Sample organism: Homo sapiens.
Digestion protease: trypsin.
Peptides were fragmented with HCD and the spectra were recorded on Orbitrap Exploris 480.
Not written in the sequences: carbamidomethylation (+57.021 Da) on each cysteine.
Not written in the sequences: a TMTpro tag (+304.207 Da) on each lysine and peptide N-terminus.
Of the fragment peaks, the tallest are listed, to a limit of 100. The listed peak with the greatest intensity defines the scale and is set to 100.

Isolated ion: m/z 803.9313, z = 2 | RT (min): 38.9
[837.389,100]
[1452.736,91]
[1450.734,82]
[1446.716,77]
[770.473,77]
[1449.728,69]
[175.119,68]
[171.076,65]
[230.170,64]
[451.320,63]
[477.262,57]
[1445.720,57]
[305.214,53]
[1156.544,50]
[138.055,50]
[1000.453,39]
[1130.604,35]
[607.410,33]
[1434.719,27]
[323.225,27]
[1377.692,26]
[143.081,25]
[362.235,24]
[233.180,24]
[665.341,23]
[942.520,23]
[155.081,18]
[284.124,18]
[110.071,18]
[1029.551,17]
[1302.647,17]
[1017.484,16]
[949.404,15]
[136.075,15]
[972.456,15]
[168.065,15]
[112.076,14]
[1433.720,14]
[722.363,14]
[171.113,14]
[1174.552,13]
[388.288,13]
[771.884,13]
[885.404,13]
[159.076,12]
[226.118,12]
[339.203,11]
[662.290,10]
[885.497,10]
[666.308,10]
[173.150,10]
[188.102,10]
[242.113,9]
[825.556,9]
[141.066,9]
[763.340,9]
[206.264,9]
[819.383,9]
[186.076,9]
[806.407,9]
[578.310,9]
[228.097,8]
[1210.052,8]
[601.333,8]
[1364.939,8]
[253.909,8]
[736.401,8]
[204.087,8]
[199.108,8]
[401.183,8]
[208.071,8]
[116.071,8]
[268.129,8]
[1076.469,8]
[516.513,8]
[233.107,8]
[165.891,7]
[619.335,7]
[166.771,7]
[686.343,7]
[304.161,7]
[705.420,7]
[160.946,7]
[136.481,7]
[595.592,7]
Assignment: GDTSGDYRK
Reliability: 90%
Mods: only the fixed ones | Molecular formula: C56[13C]14H113N15[15N]4O23 | Theoretical neutral mass: 1605.8608 Da | Error: -7.9 ppm | Intensity explained: 34% | Backbone bonds with an ion: 8 of 8 | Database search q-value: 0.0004
Peaks accounted for: 451.320 -> y1; 607.410 -> y2; 770.473 -> y3; 885.497 -> y4; 942.520 -> y5; 1029.551 -> y6; 1130.604 -> y7; 362.235 -> b1; 477.262 -> b2; 578.310 -> b3; 665.341 -> b4; 722.363 -> b5; 837.389 -> b6; 1000.453 -> b7; 1156.544 -> b8; 819.383 -> b6-H2O; 972.456 -> a7; 136.075 -> imm. Y; 305.214 -> intact tag